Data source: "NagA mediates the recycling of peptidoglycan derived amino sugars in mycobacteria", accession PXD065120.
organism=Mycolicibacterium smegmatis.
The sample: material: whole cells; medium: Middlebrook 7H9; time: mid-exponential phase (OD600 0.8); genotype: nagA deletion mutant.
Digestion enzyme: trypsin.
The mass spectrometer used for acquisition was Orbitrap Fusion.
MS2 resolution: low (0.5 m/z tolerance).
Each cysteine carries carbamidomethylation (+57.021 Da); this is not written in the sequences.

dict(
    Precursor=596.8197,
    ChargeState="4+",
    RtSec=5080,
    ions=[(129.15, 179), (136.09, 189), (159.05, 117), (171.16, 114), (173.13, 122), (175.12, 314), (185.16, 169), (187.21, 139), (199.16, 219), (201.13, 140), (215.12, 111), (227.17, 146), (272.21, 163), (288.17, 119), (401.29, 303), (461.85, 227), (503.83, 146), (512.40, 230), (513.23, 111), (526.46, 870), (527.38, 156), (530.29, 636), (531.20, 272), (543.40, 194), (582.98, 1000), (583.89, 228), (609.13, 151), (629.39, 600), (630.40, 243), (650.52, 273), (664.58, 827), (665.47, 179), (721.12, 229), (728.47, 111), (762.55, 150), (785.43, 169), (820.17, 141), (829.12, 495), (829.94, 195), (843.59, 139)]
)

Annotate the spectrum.
175.12 y_1 +R; 288.17 y_2 +L; 401.29 y_3 +I; 201.13 y_3++; 530.29 y_4 +E; 629.39 y_5 +V; 728.47 y_6 +V; 843.59 y_7 +D; 785.43 b_7; 461.85 b_8++ +H; 526.46 b_9++ +E; 582.98 b_10++ +L; 664.58 b_11++ +Y; 721.12 b_12++ +L; 829.12 b_14++ +TD; 762.55 b_13-H2O++; 136.09 immonium Y; 531.20 y_4 iso1; 630.40 y_5 iso1

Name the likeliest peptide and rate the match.
LRSDNAQHELYLTDVVEILR
Confidence in the match: 99%
Alternatives: -

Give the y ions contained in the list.
y1, y2, y3, y4, y5, y6 and y7.

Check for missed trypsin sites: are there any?
The missed-cleavage count is 1, with no cut after R2.